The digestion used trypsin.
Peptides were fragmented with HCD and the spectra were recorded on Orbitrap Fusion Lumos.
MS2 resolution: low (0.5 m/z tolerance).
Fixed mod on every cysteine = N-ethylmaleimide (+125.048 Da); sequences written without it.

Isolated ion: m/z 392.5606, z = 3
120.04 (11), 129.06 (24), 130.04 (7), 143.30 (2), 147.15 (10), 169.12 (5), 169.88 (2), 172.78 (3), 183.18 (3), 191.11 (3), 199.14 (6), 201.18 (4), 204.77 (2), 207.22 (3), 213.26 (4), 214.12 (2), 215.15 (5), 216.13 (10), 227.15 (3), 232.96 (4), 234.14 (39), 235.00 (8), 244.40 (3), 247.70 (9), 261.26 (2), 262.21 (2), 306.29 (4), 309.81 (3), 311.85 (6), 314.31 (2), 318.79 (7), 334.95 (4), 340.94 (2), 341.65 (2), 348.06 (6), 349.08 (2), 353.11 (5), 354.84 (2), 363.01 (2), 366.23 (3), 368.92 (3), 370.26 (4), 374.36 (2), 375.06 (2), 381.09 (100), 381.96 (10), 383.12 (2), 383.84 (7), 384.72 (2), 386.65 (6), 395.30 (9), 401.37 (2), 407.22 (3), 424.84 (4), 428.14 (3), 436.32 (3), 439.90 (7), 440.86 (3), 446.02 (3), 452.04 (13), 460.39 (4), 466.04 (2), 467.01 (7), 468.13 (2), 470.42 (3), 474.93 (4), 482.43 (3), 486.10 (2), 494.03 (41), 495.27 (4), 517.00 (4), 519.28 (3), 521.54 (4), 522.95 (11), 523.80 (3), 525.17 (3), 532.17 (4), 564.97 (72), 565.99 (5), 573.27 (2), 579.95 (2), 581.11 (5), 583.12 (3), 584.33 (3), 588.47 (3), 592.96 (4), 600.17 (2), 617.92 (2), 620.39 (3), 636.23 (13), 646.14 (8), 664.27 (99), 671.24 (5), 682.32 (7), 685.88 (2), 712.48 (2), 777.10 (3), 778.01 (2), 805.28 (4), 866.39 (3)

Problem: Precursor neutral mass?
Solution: Using (m/z − 1.00728) × 3, the mass is 1174.660 Da.

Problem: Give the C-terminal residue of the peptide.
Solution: Lysine, written K.

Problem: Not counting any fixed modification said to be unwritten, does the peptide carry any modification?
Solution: No, none to report.

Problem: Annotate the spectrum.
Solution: 120.04 is Imm-F, 129.06 is y1-H2O, 147.15 is y1, 216.13 is y2-H2O, 234.14 is y2, 247.70 is y4++, 381.09 is y3, 381.96 is y3 iso1, 494.03 is y4, 664.27 is b6-H2O, 682.32 is b6

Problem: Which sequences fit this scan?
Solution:
1) ELKPDVIFSK (0.99)

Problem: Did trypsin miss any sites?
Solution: Count: 0.